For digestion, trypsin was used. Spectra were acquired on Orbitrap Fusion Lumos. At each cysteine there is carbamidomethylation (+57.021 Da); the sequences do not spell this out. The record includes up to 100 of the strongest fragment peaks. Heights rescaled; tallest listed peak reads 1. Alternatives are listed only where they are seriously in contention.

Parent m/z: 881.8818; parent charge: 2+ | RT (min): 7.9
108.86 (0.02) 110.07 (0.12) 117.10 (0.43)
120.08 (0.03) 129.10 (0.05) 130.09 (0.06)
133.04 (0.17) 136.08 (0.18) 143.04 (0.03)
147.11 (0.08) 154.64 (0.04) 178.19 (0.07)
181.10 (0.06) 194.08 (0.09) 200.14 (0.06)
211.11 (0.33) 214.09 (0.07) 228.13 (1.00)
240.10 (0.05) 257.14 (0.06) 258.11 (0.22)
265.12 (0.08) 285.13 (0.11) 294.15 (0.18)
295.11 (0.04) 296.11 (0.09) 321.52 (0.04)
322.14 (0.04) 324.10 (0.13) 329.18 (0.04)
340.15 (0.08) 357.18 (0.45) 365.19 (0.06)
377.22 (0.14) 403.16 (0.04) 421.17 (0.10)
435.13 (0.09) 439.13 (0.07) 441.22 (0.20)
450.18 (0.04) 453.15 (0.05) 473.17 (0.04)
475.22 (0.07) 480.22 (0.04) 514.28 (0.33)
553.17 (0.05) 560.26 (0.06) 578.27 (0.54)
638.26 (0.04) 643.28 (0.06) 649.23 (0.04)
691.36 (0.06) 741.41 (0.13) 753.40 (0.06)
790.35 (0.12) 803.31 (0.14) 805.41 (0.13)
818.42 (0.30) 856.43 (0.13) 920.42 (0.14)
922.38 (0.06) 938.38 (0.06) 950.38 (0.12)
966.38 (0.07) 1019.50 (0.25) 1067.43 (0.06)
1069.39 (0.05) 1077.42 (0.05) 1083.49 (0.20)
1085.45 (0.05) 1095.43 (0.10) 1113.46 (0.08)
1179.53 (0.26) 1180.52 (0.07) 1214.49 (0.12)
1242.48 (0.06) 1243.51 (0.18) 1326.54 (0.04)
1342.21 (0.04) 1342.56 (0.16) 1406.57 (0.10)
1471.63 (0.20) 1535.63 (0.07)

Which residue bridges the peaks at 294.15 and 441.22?
The gap comes to 147.07. The residue that fits is phenylalanine (F), residue mass 147.07.

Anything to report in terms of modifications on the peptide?
Yes. Reportable: oxidation on M12.

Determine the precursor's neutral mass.
Result 1761.749 Da; calc: (m/z − 1.00728) × 2.

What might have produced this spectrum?
VQEYCYDNIHFM(ox)K (secure, 99%)

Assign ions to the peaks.
110.07: imm. H
120.08: imm. F
129.10: y1-H2O+
130.09: y1-NH3+
133.04: imm. C(cam)
136.08: imm. Y
147.11: y1+
200.14: a2+
211.11: b2-NH3+
228.13: b2+
240.10: internal QE-H2O
257.14: internal HF-CO
258.11: internal QE
285.13: internal HF
294.15: y2+
295.11: internal FM(ox)
296.11: internal YC-CO
324.10: internal YC
329.18: a3+
340.15: b3-NH3+
357.18: b3+
365.19: internal NIH
377.22: y3-CH4SO+
403.16: internal QEY-H2O
421.17: internal QEY
439.13: internal CYD
441.22: y3+
480.22: internal DNIH
514.28: y4-CH4SO+
553.17: internal CYDN
560.26: y4-H2O+
578.27: y4+
691.36: y5+
741.41: y6-CH4SO+
805.41: y6+
856.43: y7-CH4SO+
920.42: y7+
1019.50: y8-CH4SO+
1083.49: y8+
1243.51: y9+
1406.57: y10+
1471.63: y11-CH4SO+
1535.63: y11+

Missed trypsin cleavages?
None were missed.

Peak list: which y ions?
y1, y2, y3, y4, y5, y6, y7, y8, y9, y10 and y11.